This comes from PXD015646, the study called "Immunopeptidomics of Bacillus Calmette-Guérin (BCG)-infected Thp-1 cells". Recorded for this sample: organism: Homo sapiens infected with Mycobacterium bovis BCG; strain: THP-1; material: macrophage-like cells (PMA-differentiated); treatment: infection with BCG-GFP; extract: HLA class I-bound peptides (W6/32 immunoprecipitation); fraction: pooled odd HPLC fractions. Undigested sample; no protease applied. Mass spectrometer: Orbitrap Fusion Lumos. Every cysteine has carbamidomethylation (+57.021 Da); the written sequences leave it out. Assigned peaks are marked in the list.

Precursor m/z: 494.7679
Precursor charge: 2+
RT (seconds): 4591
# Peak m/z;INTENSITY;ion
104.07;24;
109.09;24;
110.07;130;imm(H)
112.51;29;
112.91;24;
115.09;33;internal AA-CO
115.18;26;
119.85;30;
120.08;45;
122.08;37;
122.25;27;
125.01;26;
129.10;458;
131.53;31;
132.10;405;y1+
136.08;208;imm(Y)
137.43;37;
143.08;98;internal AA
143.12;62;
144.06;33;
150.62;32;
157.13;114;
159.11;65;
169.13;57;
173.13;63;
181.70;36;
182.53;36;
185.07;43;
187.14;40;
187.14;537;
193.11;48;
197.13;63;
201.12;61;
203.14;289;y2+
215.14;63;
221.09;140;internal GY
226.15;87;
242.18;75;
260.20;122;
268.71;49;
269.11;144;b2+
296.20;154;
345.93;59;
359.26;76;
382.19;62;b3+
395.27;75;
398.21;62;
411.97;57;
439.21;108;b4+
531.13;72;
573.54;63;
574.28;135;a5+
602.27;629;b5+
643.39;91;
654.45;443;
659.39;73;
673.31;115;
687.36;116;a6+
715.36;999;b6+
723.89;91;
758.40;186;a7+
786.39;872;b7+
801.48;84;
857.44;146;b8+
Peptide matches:
#1 HMLGYLAAL (confidence 99%)
Mods: none
Formula: C46H73N11O11S
Share of listed intensity explained: 54%
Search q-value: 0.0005
Neutral mass: 987.521 Da
Order not fixed by the main ion series: H1-M2